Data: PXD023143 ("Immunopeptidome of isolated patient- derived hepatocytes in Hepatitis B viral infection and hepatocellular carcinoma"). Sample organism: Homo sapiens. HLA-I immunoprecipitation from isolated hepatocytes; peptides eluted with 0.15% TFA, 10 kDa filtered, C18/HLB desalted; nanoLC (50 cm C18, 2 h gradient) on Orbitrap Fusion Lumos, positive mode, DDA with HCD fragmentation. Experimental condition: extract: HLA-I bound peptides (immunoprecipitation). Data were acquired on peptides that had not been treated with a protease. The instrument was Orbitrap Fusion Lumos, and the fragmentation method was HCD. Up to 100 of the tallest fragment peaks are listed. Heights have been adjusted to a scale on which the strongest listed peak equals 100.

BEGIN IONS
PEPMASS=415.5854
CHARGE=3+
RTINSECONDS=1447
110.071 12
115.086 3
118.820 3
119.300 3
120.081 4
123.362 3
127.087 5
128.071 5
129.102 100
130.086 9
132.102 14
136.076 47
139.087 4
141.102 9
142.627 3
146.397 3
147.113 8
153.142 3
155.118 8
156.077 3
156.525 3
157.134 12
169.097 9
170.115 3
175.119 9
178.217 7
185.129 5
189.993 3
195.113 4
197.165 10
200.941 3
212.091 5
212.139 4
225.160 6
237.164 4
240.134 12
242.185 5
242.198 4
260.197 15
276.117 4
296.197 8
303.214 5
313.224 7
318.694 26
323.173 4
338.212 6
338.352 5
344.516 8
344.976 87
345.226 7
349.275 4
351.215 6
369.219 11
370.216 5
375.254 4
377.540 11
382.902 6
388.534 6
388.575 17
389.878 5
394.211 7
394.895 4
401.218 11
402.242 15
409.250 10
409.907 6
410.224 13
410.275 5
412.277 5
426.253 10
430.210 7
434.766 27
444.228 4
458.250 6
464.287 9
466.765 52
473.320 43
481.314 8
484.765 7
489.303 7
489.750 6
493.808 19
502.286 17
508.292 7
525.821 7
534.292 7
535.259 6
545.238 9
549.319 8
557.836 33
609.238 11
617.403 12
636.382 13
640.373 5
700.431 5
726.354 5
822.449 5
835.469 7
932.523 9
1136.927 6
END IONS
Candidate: KLAPAM[+15.9949]KTQKL (confidence 99%)
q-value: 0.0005
Taxon: Homo sapiens
Precursor neutral mass: 1243.734 Da
Order not fixed by the main ion series: K1-L2, T8-Q9
Peak labels:
466.765 → y8^2+
434.766 → y8-CH4SO^2+
502.286 → y9^2+
260.197 → y2
132.102 → y1
617.403 → y5
464.287 → b5-NH3
932.523 → y8
296.197 → b3-NH3
481.314 → b5
835.469 → y7
489.303 → y4
313.224 → b3
484.765 → b9-NH3^2+
458.250 → y8-NH3^2+
409.907 → precursor-NH3^3+
225.160 → b2-NH3
700.431 → y6-CH4SO
410.275 → b4
370.216 → b7-NH3^2+
242.185 → b2